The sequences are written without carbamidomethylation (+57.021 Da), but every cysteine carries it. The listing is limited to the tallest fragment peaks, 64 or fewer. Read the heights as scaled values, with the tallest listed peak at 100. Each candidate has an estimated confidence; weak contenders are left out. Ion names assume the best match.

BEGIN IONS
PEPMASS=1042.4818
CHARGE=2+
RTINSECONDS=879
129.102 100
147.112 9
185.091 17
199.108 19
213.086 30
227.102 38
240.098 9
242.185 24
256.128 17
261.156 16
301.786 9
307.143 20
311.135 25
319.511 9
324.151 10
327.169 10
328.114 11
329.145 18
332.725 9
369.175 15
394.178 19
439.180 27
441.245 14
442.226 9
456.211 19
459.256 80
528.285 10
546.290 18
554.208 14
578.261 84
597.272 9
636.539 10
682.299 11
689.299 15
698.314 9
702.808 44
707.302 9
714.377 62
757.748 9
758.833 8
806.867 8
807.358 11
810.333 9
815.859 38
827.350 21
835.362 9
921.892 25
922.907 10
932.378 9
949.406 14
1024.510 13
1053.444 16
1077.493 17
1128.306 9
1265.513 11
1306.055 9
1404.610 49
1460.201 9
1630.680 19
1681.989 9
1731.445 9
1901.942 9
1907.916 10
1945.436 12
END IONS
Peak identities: y(1)-18 129.10, y(1) 147.11, b(2) 242.19, y(2) 307.14, internal-PDD 328.11, y(3) 394.18, internal-PDPE 439.18, internal-PDDK 456.21, internal-PEPDD 554.21, y(5) 578.26, y(6)-18 689.30, internal-PDDKNQ 698.31, y(12)^2+ 702.81, y(6) 707.30, y(14)^2+ 815.86, y(7) 835.36, y(16)^2+ 921.89, y(8)-17 932.38, y(8) 949.41, y(9) 1077.49, y(12) 1404.61, y(14) 1630.68
Best match: LKPDPEPDDKNQEPSSCK [confident]
PTMs: only the fixed ones | Error: -1.8 ppm | Share of listed intensity explained: 47% | Backbone bonds with an ion: 11 of 17 | Measured neutral mass: 2082.949 Da | Order taken from the database: L1-K2, P3-D4, P5-E6, P7-D9, P14-S15

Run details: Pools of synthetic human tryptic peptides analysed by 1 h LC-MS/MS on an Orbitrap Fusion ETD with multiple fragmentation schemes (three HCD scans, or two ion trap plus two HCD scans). Sample details: run type: standard. Ion dissociation was performed by HCD. The peptides are synthetic standards.